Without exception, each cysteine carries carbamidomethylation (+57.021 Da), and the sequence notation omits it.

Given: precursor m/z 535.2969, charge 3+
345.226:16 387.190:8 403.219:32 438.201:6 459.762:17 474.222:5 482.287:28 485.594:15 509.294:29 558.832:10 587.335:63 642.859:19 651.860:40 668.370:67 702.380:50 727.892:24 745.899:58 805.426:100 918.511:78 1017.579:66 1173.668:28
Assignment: LSTEGVVIHWHGIR
How sure: 99%
Could also be: none
Modified residues: none
Formula: C73H114N22O19
Mass error: +3.6 ppm
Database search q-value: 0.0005
Stretches of unproven order: G12-R14
Annotated peaks: y6 = 805.426, y7 = 918.511, y5 = 668.370, y8 = 1017.579, y10(2+) = 587.335, y13(2+) = 745.899, y12(2+) = 702.380, y11(2+) = 651.860, y6(2+) = 403.219, y8(2+) = 509.294, y4 = 482.287, y10 = 1173.668, y11-H2O(2+) = 642.859, y7(2+) = 459.762, y3 = 345.226, y9(2+) = 558.832, int(TEGV) = 387.190

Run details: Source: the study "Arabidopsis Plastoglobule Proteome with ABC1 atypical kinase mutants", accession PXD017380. Species: Arabidopsis thaliana. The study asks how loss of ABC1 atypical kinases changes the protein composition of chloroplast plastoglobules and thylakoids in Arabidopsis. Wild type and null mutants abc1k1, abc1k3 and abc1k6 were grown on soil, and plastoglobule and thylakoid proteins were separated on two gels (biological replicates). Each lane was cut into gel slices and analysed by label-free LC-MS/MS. Sample conditions: strain: Col-0; time: 2.5 weeks growth; medium: soil, 16 hour photoperiod. Digestion protease: trypsin. Mass spectrometer used: Q Exactive.